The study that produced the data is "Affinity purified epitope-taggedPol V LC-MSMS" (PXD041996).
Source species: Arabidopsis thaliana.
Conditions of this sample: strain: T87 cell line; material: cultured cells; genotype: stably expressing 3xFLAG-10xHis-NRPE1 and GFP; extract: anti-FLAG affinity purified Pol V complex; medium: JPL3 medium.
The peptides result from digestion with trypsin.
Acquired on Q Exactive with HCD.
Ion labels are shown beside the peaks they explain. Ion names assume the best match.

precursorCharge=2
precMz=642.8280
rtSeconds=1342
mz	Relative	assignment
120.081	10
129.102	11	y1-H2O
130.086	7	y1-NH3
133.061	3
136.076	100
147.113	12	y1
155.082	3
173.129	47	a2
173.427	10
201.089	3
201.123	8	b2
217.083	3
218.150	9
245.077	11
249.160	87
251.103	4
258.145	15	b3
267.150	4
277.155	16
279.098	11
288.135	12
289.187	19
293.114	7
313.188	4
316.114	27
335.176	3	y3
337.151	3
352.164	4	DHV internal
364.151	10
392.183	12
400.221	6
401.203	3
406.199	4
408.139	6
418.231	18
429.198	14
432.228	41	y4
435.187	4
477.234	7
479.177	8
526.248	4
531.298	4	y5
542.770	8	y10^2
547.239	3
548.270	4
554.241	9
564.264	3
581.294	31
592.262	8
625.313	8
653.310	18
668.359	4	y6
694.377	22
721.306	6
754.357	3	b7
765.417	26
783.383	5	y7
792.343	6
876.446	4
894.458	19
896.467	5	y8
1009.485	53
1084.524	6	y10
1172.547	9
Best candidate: SIGMIDHVPGMK (99%)
PTMs: none | Formula: C55H93N15O16S2 | Monoisotopic mass: 1283.6366 Da | Backbone bonds with an ion: 9 of 11 | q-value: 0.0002 | Measured neutral mass: 1283.641 Da